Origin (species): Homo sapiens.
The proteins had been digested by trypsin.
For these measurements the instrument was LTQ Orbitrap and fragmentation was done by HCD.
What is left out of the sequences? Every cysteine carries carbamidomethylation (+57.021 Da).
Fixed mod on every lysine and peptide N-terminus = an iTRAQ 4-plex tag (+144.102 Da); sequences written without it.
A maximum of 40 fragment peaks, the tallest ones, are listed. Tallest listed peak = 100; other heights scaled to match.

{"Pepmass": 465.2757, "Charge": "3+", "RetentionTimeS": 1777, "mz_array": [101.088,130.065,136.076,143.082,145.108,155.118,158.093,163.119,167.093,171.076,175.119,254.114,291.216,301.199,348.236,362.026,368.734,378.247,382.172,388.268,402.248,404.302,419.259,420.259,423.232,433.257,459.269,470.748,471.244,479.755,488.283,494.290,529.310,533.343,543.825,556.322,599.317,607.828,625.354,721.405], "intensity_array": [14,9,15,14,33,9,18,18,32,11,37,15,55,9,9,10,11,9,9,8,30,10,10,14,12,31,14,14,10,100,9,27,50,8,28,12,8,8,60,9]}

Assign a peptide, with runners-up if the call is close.
YVGKEPSGLR
Posterior probability: 0.98

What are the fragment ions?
{"529.310": "y5", "175.119": "y1", "145.108": "intact tag", "433.257": "b5^2+", "543.825": "y9^2+", "494.290": "y8^2+", "158.093": "y1-17", "136.076": "imm Y", "459.269": "p-18^3+", "556.322": "internal-GKEP", "368.734": "b4^2+"}

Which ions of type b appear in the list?
b4 and b5.